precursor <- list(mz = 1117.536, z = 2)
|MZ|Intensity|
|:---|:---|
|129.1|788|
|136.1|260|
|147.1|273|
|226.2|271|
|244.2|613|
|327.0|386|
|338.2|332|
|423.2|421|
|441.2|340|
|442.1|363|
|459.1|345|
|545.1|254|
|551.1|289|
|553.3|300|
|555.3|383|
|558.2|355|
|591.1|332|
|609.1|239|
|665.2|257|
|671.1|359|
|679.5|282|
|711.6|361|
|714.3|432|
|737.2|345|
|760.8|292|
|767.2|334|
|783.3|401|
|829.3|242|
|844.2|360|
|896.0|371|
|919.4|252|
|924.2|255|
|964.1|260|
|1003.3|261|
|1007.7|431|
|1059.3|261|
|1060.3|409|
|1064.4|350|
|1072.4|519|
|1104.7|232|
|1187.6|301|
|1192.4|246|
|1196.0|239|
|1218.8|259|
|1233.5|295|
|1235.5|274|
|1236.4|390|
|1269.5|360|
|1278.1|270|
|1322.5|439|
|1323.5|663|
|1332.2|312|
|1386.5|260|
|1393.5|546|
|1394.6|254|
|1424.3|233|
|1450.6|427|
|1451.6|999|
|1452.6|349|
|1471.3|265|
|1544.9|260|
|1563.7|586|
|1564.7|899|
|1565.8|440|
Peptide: VNENTILGASGDYADYQYLK, almost certain, 99%
PTMs: none
Calculated monoisotopic mass: 2233.0539 Da
Bonds covered: 11 of 19
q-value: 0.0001
Observed mass: 2233.057 Da
Ion assignments: 129.1 (y1-H2O), 136.1 (Imm-Y), 147.1 (y1), 423.2 (y3), 551.1 (y4), 558.2 (b5), 714.3 (y5), 829.3 (y6), 1235.5 (y10), 1322.5 (y11), 1393.5 (y12), 1394.6 (y12 isotope), 1450.6 (y13), 1563.7 (y14)

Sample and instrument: Organism of origin: Xenopus laevis. Experimental condition: material: egg extract; extract: biotinylated H3.3 N-terminal tail peptide pull-down, streptavidin beads. The enzyme used for digestion was trypsin. Instrument: Orbitrap Fusion (fragmentation by HCD). Fragments were measured at unit resolution, so match them within 0.5 m/z.